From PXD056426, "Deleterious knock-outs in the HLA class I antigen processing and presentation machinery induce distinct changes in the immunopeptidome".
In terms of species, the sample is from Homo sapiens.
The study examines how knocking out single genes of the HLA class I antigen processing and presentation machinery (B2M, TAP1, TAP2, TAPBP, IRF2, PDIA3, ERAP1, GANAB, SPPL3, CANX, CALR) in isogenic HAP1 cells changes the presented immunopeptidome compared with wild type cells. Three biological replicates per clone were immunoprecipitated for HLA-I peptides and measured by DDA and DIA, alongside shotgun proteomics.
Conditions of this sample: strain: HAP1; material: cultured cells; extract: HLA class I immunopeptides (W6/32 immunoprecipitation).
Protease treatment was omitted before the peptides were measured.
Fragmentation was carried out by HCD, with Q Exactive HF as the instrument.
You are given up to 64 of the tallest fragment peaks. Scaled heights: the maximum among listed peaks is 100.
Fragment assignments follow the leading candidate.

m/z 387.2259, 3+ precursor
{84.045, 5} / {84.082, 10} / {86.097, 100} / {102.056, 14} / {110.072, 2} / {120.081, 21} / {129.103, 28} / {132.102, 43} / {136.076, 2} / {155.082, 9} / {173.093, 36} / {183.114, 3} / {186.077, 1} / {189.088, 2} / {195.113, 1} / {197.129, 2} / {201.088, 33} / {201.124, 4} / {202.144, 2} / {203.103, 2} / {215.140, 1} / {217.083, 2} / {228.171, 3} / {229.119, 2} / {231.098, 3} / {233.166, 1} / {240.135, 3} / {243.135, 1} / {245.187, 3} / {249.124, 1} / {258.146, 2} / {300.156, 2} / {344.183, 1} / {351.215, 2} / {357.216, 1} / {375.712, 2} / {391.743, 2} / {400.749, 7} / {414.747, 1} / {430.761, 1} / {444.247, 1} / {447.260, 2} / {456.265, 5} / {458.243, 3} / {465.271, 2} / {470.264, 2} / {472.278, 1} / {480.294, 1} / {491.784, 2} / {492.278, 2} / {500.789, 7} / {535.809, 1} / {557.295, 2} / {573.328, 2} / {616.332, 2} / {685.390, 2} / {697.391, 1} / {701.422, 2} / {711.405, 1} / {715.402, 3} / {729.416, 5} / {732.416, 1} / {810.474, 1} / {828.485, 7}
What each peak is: 132.102 -> y1; 245.187 -> y2; 732.416 -> y6; 430.761 -> y7 2+; 480.294 -> y8 2+; 201.088 -> b2; 300.156 -> b3; 557.295 -> b5; 685.390 -> b6; 458.243 -> b8 2+; 535.809 -> y9-H2O 2+; 173.093 -> a2; 201.124 -> int(EV-CO); 203.103 -> int(TE-CO); 215.140 -> int(EL-CO); 228.171 -> int(VK); 229.119 -> int(EV); 231.098 -> int(TE); 240.135 -> int(KE-H2O); 243.135 -> int(EL); 258.146 -> int(KE); 344.183 -> int(TEL); 357.216 -> int(EVK); 472.278 -> int(KTEL); 84.045 -> imm(E-H2O); 84.082 -> imm(K-NH3); 86.097 -> imm(L/I); 102.056 -> imm(E)
Peptide call: AEVKEKTELL
Posterior probability: 0.99
PTMs: none
Chemical formula: C51H90N12O18
Precursor error: +5.4 ppm
Matched intensity: 67%
Bond coverage: 7 of 9
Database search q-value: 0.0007
Organism: Homo sapiens
Neutral mass: 1158.656 Da